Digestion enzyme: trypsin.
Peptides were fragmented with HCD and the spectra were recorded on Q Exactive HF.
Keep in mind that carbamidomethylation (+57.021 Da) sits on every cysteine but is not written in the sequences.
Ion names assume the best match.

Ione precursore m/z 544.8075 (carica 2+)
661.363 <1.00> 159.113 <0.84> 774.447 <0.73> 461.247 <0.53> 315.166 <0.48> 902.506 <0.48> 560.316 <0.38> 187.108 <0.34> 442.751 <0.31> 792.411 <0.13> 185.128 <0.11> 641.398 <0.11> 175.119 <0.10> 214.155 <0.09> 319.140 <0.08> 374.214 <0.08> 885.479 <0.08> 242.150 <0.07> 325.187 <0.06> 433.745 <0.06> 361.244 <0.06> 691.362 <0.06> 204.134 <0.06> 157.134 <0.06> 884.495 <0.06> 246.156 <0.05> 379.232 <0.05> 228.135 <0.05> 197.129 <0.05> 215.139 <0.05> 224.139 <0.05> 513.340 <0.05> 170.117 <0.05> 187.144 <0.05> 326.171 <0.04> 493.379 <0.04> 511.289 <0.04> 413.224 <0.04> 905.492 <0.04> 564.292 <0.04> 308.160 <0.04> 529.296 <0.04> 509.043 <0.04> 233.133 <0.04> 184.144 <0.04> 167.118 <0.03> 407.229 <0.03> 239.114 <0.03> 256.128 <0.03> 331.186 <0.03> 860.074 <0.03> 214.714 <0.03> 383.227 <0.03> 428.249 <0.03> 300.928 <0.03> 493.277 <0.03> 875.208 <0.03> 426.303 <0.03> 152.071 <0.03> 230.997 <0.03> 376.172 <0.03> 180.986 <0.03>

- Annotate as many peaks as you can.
  175.12 y1 +R | 246.16 y2 +A | 374.21 y3 +Q | 461.25 y4 +S | 560.32 y5 +V | 661.36 y6 +T | 331.19 y6++ | 774.45 y7 +L | 902.51 y8 +Q | 187.11 b2 +SV | 315.17 b3 +Q | 428.25 b4 +L | 529.30 b5 +T | 884.50 y8-H2O | 885.48 y8-NH3 | 442.75 y8-H2O++ | 511.29 b5-H2O | 159.11 a2 | 187.14 internal LT-CO | 197.13 internal LT-H2O | 214.16 internal QL-CO | 215.14 internal LT | 228.14 internal VQ | 242.15 internal QL

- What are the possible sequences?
  SVQLTVSQAR
Chance of being right: 99%

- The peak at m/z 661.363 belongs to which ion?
  m/z 661.363: y6, the last 6 residues (TVSQAR), charge 1+.

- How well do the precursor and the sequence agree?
  The expected m/z is 544.8066, making the error +1.7 ppm.

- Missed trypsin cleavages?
  There are none.

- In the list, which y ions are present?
  y1, y2, y3, y4, y5, y6, y7 and y8.